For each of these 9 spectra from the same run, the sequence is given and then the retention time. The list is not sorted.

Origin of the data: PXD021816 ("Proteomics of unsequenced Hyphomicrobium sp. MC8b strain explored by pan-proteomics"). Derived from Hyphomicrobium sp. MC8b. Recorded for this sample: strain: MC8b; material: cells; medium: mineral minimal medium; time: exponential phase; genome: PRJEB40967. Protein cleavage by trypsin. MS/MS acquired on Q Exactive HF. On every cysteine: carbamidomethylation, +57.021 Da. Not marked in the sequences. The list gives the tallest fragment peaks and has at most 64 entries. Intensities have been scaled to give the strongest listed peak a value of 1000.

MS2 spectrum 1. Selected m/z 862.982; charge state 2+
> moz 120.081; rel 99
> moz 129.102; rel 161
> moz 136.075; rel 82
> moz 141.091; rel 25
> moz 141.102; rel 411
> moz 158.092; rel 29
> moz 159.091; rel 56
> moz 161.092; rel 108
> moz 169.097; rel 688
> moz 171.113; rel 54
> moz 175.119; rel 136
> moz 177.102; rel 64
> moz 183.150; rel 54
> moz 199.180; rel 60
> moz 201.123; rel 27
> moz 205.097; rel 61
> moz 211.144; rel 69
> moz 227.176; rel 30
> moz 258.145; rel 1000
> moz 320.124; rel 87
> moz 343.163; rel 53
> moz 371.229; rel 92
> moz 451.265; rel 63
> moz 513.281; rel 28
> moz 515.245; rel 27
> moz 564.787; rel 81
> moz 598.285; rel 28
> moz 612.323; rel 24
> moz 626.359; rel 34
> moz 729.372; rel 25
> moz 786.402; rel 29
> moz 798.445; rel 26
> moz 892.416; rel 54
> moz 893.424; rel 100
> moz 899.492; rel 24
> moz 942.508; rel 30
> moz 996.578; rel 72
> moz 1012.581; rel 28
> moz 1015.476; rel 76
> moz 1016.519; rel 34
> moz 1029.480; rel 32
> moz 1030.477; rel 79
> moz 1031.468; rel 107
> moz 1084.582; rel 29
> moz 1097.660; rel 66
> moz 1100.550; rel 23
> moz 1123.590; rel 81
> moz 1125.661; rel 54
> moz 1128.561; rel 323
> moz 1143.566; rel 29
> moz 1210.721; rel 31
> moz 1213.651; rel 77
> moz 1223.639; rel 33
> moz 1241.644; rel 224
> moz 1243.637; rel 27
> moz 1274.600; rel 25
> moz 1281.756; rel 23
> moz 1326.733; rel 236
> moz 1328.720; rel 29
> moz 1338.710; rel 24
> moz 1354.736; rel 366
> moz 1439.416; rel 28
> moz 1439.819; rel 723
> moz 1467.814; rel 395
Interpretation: IGGDTATIGRGEILLPAA (prob. 99%)
Explained peaks: y3 at 258.145, a15 at 1439.819, int PA at 169.097, int PA-CO at 141.102, b15 at 1467.814, b14 at 1354.736, b12 at 1128.561, a14 at 1326.733, b13 at 1241.644, y2 at 161.092, y4 at 371.229, b12²⁺ at 564.787, a13 at 1213.651, y10 at 996.578, int LP at 211.144, int IL-CO at 199.180, int LP-CO at 183.150, b2 at 171.113, b4 at 343.163, b13-H2O at 1223.639, y12 at 1210.721, b10 at 942.508, int IL at 227.176, b9 at 786.402, b7-H2O at 598.285, b6 at 515.245, b8 at 729.372, b13-H2O²⁺ at 612.323, y13 at 1281.756
Retention time: 72.6 min

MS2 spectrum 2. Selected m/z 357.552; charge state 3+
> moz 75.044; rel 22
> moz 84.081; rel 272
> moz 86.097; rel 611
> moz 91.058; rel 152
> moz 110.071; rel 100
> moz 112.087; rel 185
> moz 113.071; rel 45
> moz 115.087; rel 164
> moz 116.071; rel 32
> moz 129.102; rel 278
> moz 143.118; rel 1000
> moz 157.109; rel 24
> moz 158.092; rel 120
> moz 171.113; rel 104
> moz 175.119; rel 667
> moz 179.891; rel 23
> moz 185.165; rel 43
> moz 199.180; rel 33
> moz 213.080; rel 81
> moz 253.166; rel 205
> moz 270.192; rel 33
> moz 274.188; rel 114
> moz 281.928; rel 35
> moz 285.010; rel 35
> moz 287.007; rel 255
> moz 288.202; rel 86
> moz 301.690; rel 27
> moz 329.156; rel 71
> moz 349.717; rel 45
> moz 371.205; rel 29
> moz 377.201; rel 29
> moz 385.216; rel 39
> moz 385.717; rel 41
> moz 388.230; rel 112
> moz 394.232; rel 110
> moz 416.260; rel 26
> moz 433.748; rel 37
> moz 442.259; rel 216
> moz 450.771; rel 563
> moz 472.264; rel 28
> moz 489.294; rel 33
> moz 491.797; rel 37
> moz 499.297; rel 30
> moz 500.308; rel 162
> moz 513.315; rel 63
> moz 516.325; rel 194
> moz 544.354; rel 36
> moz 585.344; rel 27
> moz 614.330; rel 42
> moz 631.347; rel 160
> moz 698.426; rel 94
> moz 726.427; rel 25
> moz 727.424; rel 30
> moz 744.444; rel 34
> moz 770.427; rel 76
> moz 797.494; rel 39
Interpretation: AVLRDKNVR (prob. 99%)
Explained peaks: a2 at 143.118, y1 at 175.119, imm. L/I at 86.097, y7²⁺ at 450.771, imm. K-NH3 at 84.081, y7-NH3²⁺ at 442.259, y4 at 516.325, imm. R-NH3 at 112.087, y8²⁺ at 500.308, y5 at 631.347, y1-NH3 at 158.092, y2 at 274.188, y3 at 388.230, y6²⁺ at 394.232, b2 at 171.113, y6-NH3 at 770.427, int LRDK at 513.315, y5-NH3 at 614.330, y6-NH3²⁺ at 385.717, int LRD at 385.216, y8-NH3²⁺ at 491.797, int LR at 270.192, y4-NH3 at 499.297, y3-NH3 at 371.205, y1-H2O at 157.109
Retention time: 6.9 min

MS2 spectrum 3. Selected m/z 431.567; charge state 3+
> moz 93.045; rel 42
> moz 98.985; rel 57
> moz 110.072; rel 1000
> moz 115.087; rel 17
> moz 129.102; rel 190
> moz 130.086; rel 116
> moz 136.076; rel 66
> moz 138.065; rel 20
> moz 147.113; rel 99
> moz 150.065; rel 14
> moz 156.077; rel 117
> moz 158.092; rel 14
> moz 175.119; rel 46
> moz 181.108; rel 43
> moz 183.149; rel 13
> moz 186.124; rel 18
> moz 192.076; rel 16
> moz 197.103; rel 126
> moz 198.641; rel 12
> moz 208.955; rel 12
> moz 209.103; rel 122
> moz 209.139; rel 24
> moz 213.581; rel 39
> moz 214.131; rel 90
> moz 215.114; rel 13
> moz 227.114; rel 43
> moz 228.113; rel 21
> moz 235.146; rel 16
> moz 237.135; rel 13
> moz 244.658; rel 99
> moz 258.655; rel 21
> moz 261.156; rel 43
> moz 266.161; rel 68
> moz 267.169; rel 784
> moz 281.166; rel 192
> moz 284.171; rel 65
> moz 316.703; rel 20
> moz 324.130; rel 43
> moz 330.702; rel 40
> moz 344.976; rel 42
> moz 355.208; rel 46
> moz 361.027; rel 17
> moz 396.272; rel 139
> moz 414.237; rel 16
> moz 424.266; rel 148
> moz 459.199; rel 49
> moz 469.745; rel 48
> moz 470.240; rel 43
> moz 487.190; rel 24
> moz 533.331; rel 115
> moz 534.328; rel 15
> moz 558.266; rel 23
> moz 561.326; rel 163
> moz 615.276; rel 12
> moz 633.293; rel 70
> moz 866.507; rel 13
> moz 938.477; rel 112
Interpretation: GRPLHVYDAHK (prob. 99%)
Explained peaks: imm. H at 110.072, b5²⁺ at 281.166, y1-H2O at 129.102, b5 at 561.326, b4 at 424.266, a4 at 396.272, b2-NH3 at 197.103, int AH at 209.103, y1-NH3 at 130.086, a5 at 533.331, b8 at 938.477, y1 at 147.113, b2 at 214.131, y5 at 633.293, y2-H2O at 266.161, imm. Y at 136.076, y2 at 284.171, b8²⁺ at 469.745, y3 at 355.208, int DAH at 324.130, y4 at 470.240, int AH-CO at 181.108, b6²⁺ at 330.702, int YDAH at 487.190, int HV-CO at 209.139, int HV at 237.135
Retention time: 8.9 min

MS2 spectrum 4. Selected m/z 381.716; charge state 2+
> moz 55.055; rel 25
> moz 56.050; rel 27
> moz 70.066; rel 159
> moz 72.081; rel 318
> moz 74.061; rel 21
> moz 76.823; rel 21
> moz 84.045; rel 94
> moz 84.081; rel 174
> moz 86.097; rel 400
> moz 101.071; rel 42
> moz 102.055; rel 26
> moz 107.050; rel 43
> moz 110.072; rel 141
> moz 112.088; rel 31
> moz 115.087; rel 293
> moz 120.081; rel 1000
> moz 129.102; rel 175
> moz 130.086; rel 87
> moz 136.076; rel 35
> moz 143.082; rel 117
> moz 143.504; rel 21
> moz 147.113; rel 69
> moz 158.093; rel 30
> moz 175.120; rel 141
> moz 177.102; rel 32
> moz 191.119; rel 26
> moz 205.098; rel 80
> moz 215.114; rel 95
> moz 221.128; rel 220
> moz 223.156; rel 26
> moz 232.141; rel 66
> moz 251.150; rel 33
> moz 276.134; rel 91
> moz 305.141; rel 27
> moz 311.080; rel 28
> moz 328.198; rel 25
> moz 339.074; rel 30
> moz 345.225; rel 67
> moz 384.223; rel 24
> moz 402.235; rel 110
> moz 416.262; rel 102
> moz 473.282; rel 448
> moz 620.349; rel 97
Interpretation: AAFGAIGR (prob. 99%)
Explained peaks: imm. F at 120.081, y5 at 473.282, imm. L/I at 86.097, a2 at 115.087, y1 at 175.120, b2 at 143.082, y4 at 416.262, y6 at 620.349, y2-NH3 at 215.114, int AFG at 276.134, int FG at 205.098, y3 at 345.225, y2 at 232.141, int FG-CO at 177.102, imm. R-NH3 at 112.088, y1-NH3 at 158.093, y3-NH3 at 328.198
Retention time: 33.3 min

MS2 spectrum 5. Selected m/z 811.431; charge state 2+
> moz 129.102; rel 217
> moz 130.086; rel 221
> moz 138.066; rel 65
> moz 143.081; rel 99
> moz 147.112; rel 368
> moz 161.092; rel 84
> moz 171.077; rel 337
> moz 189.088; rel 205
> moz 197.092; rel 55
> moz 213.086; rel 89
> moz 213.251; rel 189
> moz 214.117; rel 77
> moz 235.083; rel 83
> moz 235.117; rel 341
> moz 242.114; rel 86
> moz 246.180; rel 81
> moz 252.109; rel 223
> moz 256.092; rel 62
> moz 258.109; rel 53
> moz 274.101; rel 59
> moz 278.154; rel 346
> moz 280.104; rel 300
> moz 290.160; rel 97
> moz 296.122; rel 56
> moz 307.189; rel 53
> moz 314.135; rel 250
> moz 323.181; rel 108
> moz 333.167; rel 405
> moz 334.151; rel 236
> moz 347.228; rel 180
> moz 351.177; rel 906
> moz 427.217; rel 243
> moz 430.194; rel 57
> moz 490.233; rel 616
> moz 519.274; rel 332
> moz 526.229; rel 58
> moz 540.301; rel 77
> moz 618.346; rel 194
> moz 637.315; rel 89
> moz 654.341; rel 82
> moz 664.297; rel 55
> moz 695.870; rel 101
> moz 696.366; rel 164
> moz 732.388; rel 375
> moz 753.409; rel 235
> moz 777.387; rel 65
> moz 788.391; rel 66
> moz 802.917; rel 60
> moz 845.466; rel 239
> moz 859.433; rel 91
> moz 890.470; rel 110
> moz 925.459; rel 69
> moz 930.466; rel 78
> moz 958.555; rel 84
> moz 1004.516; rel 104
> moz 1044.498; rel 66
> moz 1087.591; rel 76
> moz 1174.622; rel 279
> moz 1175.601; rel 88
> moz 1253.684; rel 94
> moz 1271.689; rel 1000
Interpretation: VNHPSEILNVGDTVK (prob. 99%)
Explained peaks: y12 at 1271.689, b3 at 351.177, b3-H2O at 333.167, y7 at 732.388, y1 at 147.112, int HP at 235.117, y5 at 519.274, y11 at 1174.622, int PSE at 314.135, int PSEI at 427.217, y8 at 845.466, b3-NH3 at 334.151, int NH at 252.109, y1-NH3 at 130.086, y1-H2O at 129.102, y6 at 618.346, y3 at 347.228, y13-NH3²⁺ at 696.366, b8 at 890.470, a3 at 323.181, b9 at 1004.516, y13-H2O²⁺ at 695.870, y12-H2O at 1253.684, y9 at 958.555, int PSEILN at 654.341, y2 at 246.180, int PSEIL at 540.301, b2 at 214.117, y10 at 1087.591, b7 at 777.387, int GDT-H2O at 256.092, parent-NH3²⁺ at 802.917, int GDT at 274.101, int PSE-H2O at 296.122, b2-NH3 at 197.092, b6 at 664.297
Retention time: 42.0 min

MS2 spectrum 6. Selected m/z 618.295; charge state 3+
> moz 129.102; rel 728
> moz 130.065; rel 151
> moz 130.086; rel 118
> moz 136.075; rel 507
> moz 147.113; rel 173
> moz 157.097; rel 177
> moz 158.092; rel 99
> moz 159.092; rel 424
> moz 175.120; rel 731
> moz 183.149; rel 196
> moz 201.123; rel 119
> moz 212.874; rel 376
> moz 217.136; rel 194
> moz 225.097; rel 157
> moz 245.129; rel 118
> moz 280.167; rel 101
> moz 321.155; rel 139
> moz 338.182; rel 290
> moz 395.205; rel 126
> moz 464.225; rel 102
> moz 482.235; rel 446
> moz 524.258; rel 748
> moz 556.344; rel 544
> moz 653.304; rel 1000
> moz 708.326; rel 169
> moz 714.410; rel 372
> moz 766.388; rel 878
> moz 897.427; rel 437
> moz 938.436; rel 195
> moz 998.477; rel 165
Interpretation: GSLHSPEFTMLEWYR (prob. 99%)
Explained peaks: y4 at 653.304, y5 at 766.388, y3 at 524.258, y1 at 175.120, imm. Y at 136.075, b5 at 482.235, y6 at 897.427, imm. W at 159.092, y2 at 338.182, b9-H2O at 938.436, b7 at 708.326, y7 at 998.477, int HS at 225.097, y2-NH3 at 321.155, b4 at 395.205, int SL at 201.123, b5-H2O at 464.225, y1-NH3 at 158.092
Retention time: 75.6 min

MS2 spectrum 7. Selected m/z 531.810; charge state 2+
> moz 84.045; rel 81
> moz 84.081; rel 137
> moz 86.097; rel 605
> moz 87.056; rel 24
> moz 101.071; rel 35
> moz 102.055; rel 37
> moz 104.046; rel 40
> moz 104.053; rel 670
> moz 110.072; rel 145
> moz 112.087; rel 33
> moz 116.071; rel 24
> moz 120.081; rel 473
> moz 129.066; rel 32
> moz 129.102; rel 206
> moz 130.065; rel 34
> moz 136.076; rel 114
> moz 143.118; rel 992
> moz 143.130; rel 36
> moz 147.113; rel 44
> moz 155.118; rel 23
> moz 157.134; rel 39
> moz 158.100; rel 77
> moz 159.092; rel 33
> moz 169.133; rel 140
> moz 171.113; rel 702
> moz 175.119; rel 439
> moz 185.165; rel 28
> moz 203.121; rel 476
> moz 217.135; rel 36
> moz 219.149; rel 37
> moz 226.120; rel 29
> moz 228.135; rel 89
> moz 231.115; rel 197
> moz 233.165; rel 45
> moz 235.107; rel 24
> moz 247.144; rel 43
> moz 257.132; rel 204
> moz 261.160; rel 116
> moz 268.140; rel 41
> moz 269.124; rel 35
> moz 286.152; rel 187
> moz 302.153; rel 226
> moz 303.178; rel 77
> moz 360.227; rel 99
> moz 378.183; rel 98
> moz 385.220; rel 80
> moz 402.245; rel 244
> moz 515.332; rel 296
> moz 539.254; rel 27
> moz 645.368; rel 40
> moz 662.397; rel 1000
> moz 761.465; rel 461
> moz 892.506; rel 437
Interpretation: AVMVFLVQR (prob. 99%)
Explained peaks: y5 at 662.397, a2 at 143.118, b2 at 171.113, imm. M at 104.053, imm. L/I at 86.097, int VM-CO at 203.121, imm. F at 120.081, y6 at 761.465, y1 at 175.119, y7 at 892.506, y4 at 515.332, y3 at 402.245, b3 at 302.153, int VM at 231.115, y2-NH3 at 286.152, int FL at 261.160, int VFL at 360.227, int MVF at 378.183, int VQ at 228.135, imm. Q-NH3 at 84.045, y3-NH3 at 385.220, y2 at 303.178, int FL-CO at 233.165, int VF at 247.144, y5-NH3 at 645.368, int VF-CO at 219.149, imm. Q at 101.071, imm. R-NH3 at 112.087
Retention time: 67.4 min

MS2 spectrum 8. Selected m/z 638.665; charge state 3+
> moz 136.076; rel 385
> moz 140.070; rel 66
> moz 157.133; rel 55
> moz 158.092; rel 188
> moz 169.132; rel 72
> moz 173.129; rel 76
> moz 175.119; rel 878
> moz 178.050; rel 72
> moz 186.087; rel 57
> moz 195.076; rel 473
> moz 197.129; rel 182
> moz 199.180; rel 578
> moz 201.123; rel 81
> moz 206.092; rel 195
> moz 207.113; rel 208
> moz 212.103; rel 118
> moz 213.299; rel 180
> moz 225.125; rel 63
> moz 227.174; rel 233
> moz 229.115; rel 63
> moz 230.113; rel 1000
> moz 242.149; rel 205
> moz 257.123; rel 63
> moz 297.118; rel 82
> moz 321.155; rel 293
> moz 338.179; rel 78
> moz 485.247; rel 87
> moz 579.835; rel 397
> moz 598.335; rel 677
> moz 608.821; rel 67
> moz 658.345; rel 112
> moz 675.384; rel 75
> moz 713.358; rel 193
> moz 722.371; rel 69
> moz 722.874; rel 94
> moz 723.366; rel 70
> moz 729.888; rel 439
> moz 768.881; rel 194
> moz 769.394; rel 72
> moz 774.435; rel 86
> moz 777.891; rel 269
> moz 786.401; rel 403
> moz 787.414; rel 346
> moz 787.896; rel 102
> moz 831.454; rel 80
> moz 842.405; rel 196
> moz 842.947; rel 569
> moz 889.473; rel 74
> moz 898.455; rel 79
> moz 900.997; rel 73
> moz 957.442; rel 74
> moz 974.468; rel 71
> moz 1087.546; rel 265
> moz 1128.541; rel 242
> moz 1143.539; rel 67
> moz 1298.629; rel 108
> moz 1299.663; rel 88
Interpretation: TQIQQGLFREDLFYR (prob. 99%)
Explained peaks: b2 at 230.113, y1 at 175.119, y4 at 598.335, y13²⁺ at 842.947, y12²⁺ at 786.401, imm. Y at 136.076, y2-NH3 at 321.155, y12-NH3²⁺ at 777.891, y8-NH3 at 1128.541, int QI at 242.149, y6 at 842.405, y5 at 713.358, y1-NH3 at 158.092, b2-H2O at 212.103, y10²⁺ at 658.345, y11²⁺ 13C at 722.874, y3 at 485.247, y14-NH3²⁺ at 898.455, y2 at 338.179, y11²⁺ at 722.371, int QQ at 257.123, int QG at 186.087
Retention time: 69.4 min

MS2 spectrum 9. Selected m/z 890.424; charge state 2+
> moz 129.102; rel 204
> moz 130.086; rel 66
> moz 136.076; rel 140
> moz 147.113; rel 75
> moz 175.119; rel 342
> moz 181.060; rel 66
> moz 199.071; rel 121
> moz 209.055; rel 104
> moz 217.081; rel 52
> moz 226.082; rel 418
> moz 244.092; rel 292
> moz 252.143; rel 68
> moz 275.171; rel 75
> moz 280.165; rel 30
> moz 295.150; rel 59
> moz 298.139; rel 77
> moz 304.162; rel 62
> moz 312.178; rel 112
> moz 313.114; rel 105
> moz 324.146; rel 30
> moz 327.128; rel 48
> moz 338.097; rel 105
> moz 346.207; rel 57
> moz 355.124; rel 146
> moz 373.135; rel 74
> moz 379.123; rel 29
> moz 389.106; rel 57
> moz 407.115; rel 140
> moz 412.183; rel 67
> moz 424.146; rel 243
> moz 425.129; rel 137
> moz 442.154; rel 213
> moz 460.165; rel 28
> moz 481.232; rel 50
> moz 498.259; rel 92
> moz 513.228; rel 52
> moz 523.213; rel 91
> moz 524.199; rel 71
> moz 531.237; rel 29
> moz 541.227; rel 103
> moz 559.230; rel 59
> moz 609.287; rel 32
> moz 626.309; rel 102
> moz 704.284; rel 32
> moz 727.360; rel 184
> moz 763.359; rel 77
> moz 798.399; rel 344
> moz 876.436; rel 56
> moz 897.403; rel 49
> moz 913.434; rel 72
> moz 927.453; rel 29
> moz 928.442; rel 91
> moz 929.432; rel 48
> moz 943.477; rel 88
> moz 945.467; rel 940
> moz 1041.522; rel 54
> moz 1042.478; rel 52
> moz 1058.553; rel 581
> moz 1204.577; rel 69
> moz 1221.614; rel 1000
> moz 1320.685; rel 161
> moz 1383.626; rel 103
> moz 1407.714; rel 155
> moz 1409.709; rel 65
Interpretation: ENESVYIFATQWHR (prob. 99%)
Explained peaks: y9 at 1221.614, y7 at 945.467, y8 at 1058.553, b2-H2O at 226.082, y6 at 798.399, y1 at 175.119, b2 at 244.092, b4-H2O at 442.154, y5 at 727.360, y10 at 1320.685, y11 at 1407.714, b3-H2O at 355.124, imm. Y at 136.076, int ES-H2O at 199.071, y2 at 312.178, b5-H2O at 541.227, y4 at 626.309, y3 at 498.259, y7-NH3 at 928.442, b3 at 373.135, y9-NH3 at 1204.577, y2-NH3 at 295.150, b5 at 559.230, y8-NH3 at 1041.522, int ES at 217.081, y3-NH3 at 481.232, b6-H2O at 704.284, y4-NH3 at 609.287, int WH at 324.146, y7-H2O at 927.453, a5 at 531.237, b4 at 460.165
Retention time: 67.2 min